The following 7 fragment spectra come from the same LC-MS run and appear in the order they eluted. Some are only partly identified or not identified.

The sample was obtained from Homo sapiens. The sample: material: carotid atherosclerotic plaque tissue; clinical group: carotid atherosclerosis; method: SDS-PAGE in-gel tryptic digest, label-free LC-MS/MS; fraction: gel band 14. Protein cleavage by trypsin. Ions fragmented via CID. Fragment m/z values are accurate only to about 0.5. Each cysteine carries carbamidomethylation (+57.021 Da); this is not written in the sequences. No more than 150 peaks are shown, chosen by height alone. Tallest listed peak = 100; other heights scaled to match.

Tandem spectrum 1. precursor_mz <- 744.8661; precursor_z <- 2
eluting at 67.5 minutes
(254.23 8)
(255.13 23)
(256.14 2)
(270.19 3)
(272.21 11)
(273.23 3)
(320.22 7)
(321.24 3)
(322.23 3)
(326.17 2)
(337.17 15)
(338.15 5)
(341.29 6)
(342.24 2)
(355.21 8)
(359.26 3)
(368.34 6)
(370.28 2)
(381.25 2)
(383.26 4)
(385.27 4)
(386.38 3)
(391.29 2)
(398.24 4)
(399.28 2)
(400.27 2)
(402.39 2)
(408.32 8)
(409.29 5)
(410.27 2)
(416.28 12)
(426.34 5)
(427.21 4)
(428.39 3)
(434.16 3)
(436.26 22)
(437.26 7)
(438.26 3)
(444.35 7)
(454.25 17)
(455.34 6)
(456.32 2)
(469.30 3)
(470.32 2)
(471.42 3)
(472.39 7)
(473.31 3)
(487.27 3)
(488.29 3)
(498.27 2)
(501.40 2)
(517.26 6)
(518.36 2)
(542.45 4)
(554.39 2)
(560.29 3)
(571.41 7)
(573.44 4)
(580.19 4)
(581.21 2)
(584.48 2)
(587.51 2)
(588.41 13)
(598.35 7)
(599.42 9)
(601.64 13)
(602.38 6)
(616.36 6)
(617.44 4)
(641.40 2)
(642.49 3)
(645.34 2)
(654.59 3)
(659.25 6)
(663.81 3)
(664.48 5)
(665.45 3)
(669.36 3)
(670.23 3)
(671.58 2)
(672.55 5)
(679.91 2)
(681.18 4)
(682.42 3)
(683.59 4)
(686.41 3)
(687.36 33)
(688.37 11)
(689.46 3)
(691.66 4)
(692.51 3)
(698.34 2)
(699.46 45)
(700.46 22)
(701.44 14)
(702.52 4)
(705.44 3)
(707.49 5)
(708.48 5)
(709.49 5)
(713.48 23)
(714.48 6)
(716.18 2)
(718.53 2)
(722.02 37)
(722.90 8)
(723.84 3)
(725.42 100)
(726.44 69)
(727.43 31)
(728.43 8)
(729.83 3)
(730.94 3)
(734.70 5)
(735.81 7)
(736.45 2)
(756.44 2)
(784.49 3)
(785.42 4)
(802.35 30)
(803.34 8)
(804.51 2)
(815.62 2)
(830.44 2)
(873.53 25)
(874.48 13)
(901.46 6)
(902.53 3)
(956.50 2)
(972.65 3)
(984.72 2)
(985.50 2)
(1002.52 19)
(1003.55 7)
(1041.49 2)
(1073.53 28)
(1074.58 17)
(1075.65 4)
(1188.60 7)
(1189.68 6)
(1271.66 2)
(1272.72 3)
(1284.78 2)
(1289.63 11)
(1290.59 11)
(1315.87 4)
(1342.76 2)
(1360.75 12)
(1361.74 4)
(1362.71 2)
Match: KATDAEADVAS(fo)LNR
Confidence in the match: 0.90
Explained intensity: 28%
Peak labels: {"272.21": "y2-NH3", "385.27": "y3-NH3", "398.24": "b4-H2O", "402.39": "y3", "416.28": "b4", "469.30": "b5-H2O", "487.27": "b5", "517.26": "y4", "518.36": "y4 isotope", "588.41": "y5", "598.35": "b6-H2O", "599.42": "b6-NH3", "616.36": "b6", "687.36": "b7 or y6", "802.35": "y7 or b8", "873.53": "y8", "874.48": "y8 isotope", "901.46": "b9", "902.53": "b9 isotope", "985.50": "y9-NH3", "1002.52": "y9", "1003.55": "y9 isotope", "1073.53": "y10", "1074.58": "y10 isotope", "1188.60": "y11", "1189.68": "y11 isotope", "1271.66": "y12-H2O", "1289.63": "y12", "1290.59": "y12 isotope", "1360.75": "y13", "1361.74": "y13 isotope"}

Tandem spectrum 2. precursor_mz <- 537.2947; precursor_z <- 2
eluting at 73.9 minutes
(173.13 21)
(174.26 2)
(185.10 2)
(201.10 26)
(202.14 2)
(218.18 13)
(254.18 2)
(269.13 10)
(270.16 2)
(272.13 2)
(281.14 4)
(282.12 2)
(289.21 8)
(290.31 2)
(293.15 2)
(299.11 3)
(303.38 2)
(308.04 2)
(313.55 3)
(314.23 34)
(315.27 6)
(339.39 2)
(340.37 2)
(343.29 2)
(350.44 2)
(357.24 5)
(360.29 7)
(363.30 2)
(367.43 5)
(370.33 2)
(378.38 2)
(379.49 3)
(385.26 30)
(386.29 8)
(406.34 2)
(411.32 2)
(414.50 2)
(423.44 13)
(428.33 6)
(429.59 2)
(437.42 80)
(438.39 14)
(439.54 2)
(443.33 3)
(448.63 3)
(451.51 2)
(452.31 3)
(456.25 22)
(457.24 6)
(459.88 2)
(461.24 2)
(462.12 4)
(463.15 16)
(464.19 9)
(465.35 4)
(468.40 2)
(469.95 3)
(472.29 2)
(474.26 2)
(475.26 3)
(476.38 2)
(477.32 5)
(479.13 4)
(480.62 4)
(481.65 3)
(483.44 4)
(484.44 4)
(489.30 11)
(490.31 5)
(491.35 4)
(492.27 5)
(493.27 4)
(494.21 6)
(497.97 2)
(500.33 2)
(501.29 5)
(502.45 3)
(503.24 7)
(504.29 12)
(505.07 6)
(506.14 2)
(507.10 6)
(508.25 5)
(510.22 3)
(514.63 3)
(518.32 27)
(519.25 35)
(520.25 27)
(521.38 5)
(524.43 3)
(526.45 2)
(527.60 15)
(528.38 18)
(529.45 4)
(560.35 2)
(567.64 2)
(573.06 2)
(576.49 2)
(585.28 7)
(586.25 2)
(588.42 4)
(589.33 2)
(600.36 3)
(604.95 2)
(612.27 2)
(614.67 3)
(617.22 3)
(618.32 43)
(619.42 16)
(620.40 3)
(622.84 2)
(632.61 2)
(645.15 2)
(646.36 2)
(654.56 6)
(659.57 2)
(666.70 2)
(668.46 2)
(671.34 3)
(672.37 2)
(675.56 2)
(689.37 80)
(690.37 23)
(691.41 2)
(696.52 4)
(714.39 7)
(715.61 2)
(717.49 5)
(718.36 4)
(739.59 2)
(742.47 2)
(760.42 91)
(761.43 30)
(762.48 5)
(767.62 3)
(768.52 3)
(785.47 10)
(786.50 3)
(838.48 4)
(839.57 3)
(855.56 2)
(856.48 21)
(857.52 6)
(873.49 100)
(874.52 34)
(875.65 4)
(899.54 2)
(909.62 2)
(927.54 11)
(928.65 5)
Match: SLLAAEEAAAK
Confidence in the match: 0.99
Explained intensity: 61%; Taxon: Homo sapiens
Peak labels: {"173.13": "a2", "201.10": "b2", "218.18": "y2", "289.21": "y3", "314.23": "b3", "357.24": "a4", "360.29": "y4", "385.26": "b4", "386.29": "b4 isotope", "437.42": "y9²⁺", "456.25": "b5", "457.24": "b5 isotope", "472.29": "y5-NH3", "489.30": "y5", "528.38": "precursor-H2O²⁺", "585.28": "b6", "586.25": "b6 isotope", "600.36": "y6-H2O", "618.32": "y6", "619.42": "y6 isotope", "671.34": "y7-H2O", "689.37": "y7", "690.37": "y7 isotope", "714.39": "b7", "760.42": "y8", "761.43": "y8 isotope", "785.47": "b8", "786.50": "b8 isotope", "838.48": "b9-H2O", "856.48": "b9", "857.52": "b9 isotope", "873.49": "y9", "874.52": "y9 isotope", "927.54": "b10", "928.65": "b10 isotope"}

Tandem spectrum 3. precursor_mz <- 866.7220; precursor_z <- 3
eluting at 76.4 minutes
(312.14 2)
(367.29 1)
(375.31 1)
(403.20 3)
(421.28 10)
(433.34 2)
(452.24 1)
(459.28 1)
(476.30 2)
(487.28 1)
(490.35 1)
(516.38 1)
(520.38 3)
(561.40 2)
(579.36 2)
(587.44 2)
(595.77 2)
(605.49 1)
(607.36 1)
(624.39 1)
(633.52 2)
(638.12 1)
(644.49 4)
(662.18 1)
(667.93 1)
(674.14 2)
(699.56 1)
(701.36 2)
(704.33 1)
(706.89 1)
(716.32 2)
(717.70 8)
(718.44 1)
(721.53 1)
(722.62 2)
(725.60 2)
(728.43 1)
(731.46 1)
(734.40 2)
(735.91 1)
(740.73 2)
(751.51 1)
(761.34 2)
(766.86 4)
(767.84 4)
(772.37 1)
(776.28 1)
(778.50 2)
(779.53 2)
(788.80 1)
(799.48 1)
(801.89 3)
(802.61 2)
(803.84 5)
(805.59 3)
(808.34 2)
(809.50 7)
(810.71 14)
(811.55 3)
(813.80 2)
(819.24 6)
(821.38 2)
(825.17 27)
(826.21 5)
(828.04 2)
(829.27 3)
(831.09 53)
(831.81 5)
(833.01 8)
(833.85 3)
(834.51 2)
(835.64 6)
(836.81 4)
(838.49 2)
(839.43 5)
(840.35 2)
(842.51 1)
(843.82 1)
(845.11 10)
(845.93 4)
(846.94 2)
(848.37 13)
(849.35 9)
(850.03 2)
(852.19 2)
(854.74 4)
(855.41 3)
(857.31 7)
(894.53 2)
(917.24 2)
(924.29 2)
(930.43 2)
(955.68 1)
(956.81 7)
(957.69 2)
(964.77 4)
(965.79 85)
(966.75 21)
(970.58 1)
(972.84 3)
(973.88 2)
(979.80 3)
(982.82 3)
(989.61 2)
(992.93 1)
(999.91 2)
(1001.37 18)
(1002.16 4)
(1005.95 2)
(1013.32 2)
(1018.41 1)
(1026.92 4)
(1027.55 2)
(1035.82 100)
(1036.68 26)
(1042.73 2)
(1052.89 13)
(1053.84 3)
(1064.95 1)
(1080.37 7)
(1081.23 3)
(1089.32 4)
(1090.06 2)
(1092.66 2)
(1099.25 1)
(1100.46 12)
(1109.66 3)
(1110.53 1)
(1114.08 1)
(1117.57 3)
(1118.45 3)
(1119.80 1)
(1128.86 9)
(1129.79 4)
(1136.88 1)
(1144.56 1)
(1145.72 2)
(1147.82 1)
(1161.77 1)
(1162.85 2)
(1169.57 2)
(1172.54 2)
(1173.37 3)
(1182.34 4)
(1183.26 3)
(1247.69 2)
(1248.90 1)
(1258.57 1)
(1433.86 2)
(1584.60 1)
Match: unidentified

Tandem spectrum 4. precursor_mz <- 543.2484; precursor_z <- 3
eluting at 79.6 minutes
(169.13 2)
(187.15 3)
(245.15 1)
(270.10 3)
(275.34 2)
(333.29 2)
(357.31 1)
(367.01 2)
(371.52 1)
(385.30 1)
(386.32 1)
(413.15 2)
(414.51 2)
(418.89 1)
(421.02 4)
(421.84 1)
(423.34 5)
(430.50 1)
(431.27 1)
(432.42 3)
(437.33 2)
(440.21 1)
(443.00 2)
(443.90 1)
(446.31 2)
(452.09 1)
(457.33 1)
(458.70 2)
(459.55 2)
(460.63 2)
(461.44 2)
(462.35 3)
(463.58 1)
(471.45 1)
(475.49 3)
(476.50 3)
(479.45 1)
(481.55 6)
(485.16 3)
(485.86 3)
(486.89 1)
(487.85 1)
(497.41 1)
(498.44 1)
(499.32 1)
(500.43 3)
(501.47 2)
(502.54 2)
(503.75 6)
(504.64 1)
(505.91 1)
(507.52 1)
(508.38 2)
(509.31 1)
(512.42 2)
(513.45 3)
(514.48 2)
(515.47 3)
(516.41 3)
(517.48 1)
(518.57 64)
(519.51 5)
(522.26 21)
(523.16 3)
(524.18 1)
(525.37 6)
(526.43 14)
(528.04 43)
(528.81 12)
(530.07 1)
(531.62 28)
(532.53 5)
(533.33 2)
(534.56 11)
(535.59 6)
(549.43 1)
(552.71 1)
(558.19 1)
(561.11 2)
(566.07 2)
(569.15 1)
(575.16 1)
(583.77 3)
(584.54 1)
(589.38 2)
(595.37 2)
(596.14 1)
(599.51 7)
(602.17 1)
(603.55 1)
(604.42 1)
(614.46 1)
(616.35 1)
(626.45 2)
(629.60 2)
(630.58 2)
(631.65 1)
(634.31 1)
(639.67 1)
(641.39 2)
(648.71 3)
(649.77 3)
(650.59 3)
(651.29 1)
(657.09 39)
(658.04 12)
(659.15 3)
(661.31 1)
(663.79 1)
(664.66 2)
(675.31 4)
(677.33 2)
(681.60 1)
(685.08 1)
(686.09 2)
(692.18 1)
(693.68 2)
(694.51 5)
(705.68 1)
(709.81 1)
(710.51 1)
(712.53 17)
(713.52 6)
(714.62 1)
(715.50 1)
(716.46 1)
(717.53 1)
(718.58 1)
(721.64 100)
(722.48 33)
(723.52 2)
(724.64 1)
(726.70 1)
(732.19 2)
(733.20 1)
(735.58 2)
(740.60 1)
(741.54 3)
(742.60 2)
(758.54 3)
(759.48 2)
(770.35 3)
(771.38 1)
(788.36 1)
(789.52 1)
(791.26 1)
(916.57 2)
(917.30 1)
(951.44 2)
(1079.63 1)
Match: (fo)-GTEDEVEKYSESVK
Confidence in the match: 0.70
Competing matches: GT(fo)EDEVEKYSESVK - 0.15
Taxon: Homo sapiens
Peak labels for the first candidate: {"187.15": "b2", "333.29": "y3", "413.15": "b4-H2O", "462.35": "y4", "531.62": "b9-H2O²⁺ or b9-NH3²⁺", "534.56": "y9²⁺", "583.77": "b10²⁺", "599.51": "y10²⁺", "657.09": "y11²⁺", "712.53": "y6 or y12-H2O²⁺", "721.64": "y12²⁺", "741.54": "b13²⁺"}

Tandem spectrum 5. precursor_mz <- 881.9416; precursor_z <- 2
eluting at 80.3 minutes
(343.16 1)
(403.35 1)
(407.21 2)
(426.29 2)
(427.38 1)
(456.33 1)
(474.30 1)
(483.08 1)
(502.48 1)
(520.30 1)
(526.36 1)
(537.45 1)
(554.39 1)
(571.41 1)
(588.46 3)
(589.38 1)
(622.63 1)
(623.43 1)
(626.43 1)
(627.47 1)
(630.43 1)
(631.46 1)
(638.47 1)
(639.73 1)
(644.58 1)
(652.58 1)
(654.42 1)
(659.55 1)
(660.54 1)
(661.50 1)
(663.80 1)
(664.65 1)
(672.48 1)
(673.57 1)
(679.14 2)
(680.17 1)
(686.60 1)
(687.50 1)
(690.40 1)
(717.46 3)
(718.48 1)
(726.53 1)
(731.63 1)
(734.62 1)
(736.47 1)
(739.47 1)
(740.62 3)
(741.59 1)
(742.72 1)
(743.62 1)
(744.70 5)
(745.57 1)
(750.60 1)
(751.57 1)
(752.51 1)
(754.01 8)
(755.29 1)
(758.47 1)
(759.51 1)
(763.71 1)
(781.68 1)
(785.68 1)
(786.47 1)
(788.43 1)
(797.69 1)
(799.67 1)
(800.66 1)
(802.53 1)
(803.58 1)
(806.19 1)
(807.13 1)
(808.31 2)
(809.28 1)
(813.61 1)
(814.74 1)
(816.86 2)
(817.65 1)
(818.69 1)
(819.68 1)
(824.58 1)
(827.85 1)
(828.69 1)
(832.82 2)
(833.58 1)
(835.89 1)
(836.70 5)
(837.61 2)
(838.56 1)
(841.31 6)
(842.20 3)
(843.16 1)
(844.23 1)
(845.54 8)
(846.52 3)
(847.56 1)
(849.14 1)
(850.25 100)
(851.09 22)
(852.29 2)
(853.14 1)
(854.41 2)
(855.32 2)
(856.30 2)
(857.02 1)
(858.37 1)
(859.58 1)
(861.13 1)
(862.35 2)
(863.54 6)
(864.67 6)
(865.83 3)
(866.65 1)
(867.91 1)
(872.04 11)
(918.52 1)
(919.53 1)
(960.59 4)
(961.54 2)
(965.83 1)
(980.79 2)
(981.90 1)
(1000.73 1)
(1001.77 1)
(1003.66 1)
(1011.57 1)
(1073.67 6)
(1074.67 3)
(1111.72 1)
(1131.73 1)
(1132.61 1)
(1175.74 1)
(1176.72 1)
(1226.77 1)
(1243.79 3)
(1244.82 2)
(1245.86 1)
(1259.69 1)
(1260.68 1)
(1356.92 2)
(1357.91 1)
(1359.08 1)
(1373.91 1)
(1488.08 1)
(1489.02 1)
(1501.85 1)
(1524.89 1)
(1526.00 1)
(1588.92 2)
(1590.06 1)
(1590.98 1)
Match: M(ox)QMLK(ac)LDKENAIDR
Confidence in the match: 0.35
Peak labels: {"588.46": "y5", "589.38": "y5 isotope", "717.46": "y6", "718.48": "y6 isotope", "744.70": "y12²⁺", "845.54": "y7", "846.52": "y7 isotope", "960.59": "y8", "961.54": "y8 isotope", "1073.67": "y9", "1074.67": "y9 isotope", "1243.79": "y10", "1244.82": "y10 isotope", "1588.92": "b13", "1590.06": "b13 isotope"}

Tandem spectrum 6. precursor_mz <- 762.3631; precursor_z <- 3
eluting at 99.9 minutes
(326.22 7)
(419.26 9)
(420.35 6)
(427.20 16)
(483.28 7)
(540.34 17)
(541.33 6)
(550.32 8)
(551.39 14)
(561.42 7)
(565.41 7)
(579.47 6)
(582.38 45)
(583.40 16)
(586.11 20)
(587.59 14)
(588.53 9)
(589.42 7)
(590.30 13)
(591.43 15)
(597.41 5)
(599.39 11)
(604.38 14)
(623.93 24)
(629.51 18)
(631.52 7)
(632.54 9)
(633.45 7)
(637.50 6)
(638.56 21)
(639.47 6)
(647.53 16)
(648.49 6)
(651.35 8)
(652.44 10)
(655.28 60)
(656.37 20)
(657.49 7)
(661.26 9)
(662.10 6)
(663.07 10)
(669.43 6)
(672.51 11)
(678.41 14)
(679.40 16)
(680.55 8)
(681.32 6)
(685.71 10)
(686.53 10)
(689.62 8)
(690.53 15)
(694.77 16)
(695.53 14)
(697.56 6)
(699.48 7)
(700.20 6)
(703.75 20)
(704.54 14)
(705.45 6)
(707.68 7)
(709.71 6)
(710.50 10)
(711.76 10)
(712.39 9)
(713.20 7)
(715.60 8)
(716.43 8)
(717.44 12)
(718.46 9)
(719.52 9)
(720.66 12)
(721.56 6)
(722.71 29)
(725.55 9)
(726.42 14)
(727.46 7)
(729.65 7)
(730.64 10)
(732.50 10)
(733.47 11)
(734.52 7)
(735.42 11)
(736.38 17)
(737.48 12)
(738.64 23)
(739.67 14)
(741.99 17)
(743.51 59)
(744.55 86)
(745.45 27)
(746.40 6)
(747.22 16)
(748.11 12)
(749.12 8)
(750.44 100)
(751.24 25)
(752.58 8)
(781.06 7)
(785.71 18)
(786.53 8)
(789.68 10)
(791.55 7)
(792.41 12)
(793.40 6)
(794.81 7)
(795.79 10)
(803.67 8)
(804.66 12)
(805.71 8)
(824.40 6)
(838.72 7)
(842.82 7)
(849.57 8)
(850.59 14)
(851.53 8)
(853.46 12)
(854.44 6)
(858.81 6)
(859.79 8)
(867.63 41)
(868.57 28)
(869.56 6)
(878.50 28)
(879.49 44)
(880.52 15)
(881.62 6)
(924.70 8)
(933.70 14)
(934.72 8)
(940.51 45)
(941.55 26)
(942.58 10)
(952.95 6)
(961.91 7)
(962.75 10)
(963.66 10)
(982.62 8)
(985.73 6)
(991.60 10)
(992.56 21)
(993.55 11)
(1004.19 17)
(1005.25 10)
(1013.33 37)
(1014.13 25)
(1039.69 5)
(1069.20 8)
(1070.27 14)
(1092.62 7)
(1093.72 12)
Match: MQTDKPFDQTTISLQ(deam)MGTNK
Confidence in the match: 0.65
Competing matches: MQTDKPFDQTTISLQMGTN(deam)K - 0.30
Taxon: Homo sapiens
Peak labels for the first candidate: {"419.26": "y4", "550.32": "y5", "647.53": "b11²⁺", "679.40": "y6", "680.55": "y6 isotope", "719.52": "y13²⁺", "792.41": "y7", "793.40": "y7 isotope", "879.49": "y8", "880.52": "y8 isotope", "992.56": "y9", "993.55": "y9 isotope", "1013.33": "b18²⁺ or y18²⁺", "1070.27": "b19²⁺"}

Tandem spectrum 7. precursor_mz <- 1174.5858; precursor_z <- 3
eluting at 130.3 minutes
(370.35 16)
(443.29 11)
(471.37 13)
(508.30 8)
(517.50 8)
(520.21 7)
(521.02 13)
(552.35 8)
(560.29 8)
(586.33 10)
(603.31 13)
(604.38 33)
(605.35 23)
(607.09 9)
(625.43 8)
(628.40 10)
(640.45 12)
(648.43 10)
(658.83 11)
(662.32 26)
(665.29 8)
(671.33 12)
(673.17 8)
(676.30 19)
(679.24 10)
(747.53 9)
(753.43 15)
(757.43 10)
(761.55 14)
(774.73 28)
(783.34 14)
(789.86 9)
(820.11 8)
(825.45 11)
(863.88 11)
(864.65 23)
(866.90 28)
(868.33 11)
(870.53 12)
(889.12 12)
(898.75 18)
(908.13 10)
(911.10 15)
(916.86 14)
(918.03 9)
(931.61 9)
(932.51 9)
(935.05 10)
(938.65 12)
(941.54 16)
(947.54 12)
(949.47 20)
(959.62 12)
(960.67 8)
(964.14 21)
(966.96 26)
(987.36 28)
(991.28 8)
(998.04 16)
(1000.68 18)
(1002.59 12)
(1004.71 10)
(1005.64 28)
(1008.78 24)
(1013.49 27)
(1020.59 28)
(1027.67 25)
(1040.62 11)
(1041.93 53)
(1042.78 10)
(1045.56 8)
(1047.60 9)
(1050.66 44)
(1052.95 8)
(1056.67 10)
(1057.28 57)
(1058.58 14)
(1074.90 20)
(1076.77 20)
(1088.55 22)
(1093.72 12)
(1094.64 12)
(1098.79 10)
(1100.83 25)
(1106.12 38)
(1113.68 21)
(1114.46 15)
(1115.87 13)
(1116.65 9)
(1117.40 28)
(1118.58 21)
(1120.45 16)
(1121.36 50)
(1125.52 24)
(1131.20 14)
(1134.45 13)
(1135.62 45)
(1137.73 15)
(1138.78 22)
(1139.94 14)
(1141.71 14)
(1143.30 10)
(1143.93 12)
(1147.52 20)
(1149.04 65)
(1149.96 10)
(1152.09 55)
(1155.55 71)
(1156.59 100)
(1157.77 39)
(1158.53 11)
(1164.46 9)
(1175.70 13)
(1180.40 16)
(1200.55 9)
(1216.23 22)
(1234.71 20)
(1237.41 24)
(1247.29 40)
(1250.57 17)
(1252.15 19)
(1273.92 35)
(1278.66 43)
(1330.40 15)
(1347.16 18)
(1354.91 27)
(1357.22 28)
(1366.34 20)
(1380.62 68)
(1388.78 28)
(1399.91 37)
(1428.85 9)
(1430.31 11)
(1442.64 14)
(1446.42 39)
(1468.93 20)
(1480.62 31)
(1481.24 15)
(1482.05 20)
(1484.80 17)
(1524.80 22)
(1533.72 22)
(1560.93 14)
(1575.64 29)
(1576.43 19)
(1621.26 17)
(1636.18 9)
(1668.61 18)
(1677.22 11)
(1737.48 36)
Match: N(deam)GSVVPHHFMMSLYRSLAGRAPAGAAAVSASGHGR with an M+1 precursor
Confidence in the match: 0.65
Competing matches: NGSVVPHHFMMSLYRSLAGRAPAGAAAVSASGHGR with an M+2 precursor - 0.05
Peak labels for the first candidate: {"671.33": "y7", "1040.62": "y12", "1041.93": "y22²⁺", "1045.56": "b32-H2O³⁺", "1098.79": "y23²⁺", "1121.36": "b20²⁺"}